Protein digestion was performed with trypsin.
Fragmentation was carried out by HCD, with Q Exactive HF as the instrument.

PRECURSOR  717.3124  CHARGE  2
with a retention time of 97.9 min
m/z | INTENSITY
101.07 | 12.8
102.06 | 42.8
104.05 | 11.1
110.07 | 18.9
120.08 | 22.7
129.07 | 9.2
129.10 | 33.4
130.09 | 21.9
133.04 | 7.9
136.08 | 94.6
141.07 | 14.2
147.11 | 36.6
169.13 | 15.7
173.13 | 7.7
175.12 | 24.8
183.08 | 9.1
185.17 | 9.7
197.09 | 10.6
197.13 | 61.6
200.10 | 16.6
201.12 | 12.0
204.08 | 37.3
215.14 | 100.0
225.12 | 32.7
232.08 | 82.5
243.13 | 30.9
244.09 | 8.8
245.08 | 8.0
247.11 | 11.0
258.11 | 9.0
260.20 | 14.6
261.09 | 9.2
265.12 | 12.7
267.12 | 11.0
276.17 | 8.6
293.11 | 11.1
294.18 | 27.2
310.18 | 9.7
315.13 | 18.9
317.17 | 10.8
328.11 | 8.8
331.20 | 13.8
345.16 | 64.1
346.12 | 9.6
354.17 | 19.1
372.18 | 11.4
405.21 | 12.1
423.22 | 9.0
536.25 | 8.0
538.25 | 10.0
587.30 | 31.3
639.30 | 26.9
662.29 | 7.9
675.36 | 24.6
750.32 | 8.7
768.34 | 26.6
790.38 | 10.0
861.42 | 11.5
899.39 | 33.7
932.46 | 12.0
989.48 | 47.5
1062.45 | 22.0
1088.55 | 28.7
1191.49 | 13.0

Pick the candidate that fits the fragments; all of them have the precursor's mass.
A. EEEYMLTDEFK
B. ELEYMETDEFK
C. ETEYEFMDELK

Option B. Matched b and y ion counts: 5 for A, 11 for B and 2 for C.

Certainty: confident
Annotated peaks: 215.14 -> a_2, 136.08 -> Y immonium, 102.06 -> a_1, 147.11 -> y_1, 899.39 -> y_7, 129.10 -> y_1-18, 225.12 -> b_2-18, 243.13 -> b_2, 294.18 -> y_2, 639.30 -> y_5, 768.34 -> y_6, 120.08 -> F immonium, 1062.45 -> y_8, 130.09 -> y_1-17, 354.17 -> b_3-18, 1191.49 -> y_9, 265.12 -> internal EY-28, 405.21 -> y_3-18, 372.18 -> b_3, 293.11 -> internal EY, 104.05 -> M immonium, 538.25 -> y_4, 346.12 -> internal ETD, 261.09 -> internal ME, 423.22 -> y_3, 328.11 -> internal ETD-18, 750.32 -> y_6-18, 245.08 -> internal DE